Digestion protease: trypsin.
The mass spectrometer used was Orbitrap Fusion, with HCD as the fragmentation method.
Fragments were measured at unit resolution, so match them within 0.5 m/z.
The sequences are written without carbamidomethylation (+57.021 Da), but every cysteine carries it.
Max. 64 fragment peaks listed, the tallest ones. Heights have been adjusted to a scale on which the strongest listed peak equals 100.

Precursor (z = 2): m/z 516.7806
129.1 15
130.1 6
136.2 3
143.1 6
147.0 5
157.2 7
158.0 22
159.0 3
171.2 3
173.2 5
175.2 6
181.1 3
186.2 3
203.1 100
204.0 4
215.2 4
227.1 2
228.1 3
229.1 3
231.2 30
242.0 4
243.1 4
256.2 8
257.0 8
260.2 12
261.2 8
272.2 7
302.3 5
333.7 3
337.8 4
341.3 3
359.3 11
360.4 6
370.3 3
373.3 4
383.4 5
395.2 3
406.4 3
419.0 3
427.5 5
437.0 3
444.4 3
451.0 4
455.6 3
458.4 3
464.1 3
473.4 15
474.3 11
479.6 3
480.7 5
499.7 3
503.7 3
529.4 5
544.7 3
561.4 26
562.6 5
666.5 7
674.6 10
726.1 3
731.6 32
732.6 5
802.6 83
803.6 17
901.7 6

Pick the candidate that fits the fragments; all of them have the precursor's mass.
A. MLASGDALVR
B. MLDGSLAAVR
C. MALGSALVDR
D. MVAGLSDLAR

Option D. Count the b and y ions that match: 5 for A, 5 for B, 6 for C and 12 for D.

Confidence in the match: 99%
Interpreted peaks:
m/z 175.2: y1
m/z 203.1: a2
m/z 231.2: b2
m/z 302.3: b3
m/z 359.3: b4 or y3
m/z 561.4: y5
m/z 562.6: y5+i
m/z 674.6: y6 or b7
m/z 731.6: y7
m/z 732.6: y7+i
m/z 802.6: y8
m/z 803.6: y8+i
m/z 901.7: y9